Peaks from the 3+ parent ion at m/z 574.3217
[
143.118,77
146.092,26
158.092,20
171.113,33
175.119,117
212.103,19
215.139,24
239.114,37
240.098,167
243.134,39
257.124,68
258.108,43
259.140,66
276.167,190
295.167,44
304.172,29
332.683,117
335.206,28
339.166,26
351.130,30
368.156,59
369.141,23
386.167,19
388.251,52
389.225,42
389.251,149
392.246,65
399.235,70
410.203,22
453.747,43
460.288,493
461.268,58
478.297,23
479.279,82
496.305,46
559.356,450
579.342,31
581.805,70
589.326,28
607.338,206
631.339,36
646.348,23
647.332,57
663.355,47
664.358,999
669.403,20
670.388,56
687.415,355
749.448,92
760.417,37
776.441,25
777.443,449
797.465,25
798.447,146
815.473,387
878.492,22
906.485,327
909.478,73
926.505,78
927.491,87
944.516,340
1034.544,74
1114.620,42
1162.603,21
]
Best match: (tmtpro)-SSQGLEQQVAITR, probability 99%
Modifications: a TMTpro tag on the N-terminus; Theoretical neutral mass: 1719.9440 Da; Intensity explained: 88%; Protein match: 2-oxoglutarate dehydrogenase-like, mitochondrial (Ogdhl, E9Q7L0); Precursor neutral mass: 1719.943 Da
Ion assignments: 143.118 [int(GL-CO)], 158.092 [y1-NH3], 171.113 [int(GL)], 175.119 [y1], 215.139 [int(IT)], 240.098 [int(EQ-H2O)], 243.134 [int(LE)], 257.124 [int(QQ)], 258.108 [int(EQ)], 259.140 [y2-NH3], 276.167 [y2], 335.206 [y6-H2O 2+], 368.156 [int(EQQ-H2O)], 386.167 [int(EQQ)], 389.251 [y3], 392.246 [b1], 399.235 [y7-H2O 2+], 460.288 [y4], 461.268 [b2-H2O], 479.279 [b2], 559.356 [y5], 579.342 [a3], 589.326 [b3-H2O], 607.338 [b3], 646.348 [b4-H2O], 647.332 [b4-NH3], 664.358 [b4], 669.403 [y6-H2O], 670.388 [y6-NH3], 687.415 [y6], 749.448 [a5], 760.417 [b5-NH3], 777.443 [b5], 797.465 [y7-H2O], 798.447 [y7-NH3], 815.473 [y7], 878.492 [a6], 906.485 [b6], 926.505 [y8-H2O], 927.491 [y8-NH3], 944.516 [y8], 1034.544 [b7], 1114.620 [y10], 1162.603 [b8]

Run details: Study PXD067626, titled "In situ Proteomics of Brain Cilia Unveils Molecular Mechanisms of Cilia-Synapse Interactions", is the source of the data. Source species: Mus musculus. Sample details: extract: streptavidin-enriched biotinylated proteins; fraction: fraction 5. Digestion enzyme: trypsin. Fragmentation type: HCD.